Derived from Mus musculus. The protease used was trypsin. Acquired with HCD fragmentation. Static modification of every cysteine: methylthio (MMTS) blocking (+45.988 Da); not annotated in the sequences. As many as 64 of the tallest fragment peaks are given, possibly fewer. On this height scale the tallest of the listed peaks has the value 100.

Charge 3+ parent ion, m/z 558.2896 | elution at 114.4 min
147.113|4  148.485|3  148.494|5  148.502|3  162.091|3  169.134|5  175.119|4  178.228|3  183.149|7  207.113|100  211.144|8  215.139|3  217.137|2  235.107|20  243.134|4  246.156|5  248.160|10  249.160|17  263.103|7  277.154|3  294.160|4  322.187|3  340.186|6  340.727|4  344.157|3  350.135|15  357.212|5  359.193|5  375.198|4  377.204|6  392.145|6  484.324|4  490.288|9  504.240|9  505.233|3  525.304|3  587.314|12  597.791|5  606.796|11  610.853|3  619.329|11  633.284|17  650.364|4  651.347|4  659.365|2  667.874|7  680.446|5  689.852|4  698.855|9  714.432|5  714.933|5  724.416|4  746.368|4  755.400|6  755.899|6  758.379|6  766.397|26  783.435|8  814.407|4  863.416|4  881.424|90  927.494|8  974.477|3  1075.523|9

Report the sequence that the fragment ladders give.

At charge 3+, a precursor m/z of 558.2896 gives a neutral mass of 1671.847 Da.

y ladder from the C-terminus, baseline water + proton = 19.018:
y1 175.119: +156.101 = R
y2 246.156: +71.037 = A
y3 375.198: +129.042 = E
y4 504.240: +129.042 = E
y5 633.284: +129.044 = E
y6 746.368: +113.084 = L/I
y8 974.477: +228.109 = a gap consistent with D + L/I, or E + V, or M + P
y9 1075.523: +101.046 = T
Last y -> MH+ (whole peptide): 597.33 = a stretch of undetermined residues

b series, read from the N-terminus, starting from a proton (1.007):
b2 277.154: +276.147 = a gap consistent with L/I + Y
b? 814.407: +537.253 = a stretch of undetermined residues
b? 927.494: +113.087 = L/I

Joining the ladders at b 277.154 and y 1075.523: 321.18 = a stretch of undetermined residues
Joining the ladders at b 814.407 and y 974.477: 115.02 = D

Putting the steps together: <gap 276.147><gap 321.18>TDLLEEEAR. This is not a full sequence. Leu and Ile weigh the same, so both are written L.

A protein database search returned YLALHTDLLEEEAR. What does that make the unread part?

YL weighs 276.147, for the gap of 276.147.
ALH weighs 321.180, for the gap of 321.18.
The whole peptide comes to 1671.847 Da, against 1671.847 measured.

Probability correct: 0.99
Identified fragments:
175.119 y1
246.156 y2
249.160 a2
277.154 b2
322.187 ALH internal
375.198 y3
504.240 y4
597.791 y10-H2O++
606.796 y10++
633.284 y5
689.852 y12-H2O++
698.855 y12++
746.368 y6
755.400 y13++
755.899 y13++ isotope
814.407 b7
927.494 b8
974.477 y8
1075.523 y9
Likely interfering peptide: SFDFEIETK, charge 2, m/z 558.27; its peaks: y1 147.113, b2 235.107, y2 248.160, b3 350.135, y3 377.204, y4 490.288, y5 619.329, y6 766.397, y7 881.424